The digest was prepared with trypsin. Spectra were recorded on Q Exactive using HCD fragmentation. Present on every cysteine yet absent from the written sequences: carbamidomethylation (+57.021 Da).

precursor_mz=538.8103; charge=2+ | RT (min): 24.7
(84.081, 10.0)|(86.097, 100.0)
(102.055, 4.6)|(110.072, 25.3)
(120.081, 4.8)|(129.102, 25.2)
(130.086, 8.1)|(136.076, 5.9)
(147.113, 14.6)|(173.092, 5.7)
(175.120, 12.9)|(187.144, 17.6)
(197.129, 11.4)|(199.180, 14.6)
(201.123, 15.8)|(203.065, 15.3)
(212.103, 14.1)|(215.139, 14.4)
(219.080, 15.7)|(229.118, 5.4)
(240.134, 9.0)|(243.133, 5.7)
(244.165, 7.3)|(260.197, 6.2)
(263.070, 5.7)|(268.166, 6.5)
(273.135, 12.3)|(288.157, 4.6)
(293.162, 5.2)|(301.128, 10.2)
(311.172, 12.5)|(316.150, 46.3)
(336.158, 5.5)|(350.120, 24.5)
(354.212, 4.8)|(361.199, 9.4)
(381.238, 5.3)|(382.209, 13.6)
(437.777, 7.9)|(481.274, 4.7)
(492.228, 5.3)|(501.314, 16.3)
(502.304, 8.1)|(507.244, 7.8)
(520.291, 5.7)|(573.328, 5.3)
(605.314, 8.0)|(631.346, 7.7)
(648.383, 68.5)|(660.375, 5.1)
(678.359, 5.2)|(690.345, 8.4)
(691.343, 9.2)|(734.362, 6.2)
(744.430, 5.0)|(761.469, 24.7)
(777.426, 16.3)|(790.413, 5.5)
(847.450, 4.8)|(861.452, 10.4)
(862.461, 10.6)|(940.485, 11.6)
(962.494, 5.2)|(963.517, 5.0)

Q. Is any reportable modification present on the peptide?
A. No, nothing to report.

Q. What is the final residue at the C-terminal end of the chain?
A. It is lysine (K).

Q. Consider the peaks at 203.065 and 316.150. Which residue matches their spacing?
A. The separation is 113.085, consistent with leucine or isoleucine (L/I) at residue mass 113.084.

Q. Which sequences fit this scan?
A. SDLIFTRPK
P(correct): 99%

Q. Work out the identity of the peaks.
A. immonium K-17 84.081, immonium L/I 86.097, immonium F 120.081, y1-18 129.102, y1-17 130.086, y1 147.113, int. DL-28 201.123, b2 203.065, int. DL 229.118, y2 244.165, a3 288.157, b3 316.150, y6^2 381.238, y7^2 437.777, y4 501.314, y5 648.383, y6 761.469

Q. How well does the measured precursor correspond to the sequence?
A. m/z calculated: 538.8086. Resulting error: +3.2 ppm.

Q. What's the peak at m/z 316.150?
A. m/z: 316.150 | Ion: b3 | Description: the first 3 residues (SDL), charge 1+

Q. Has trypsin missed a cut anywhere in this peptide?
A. No.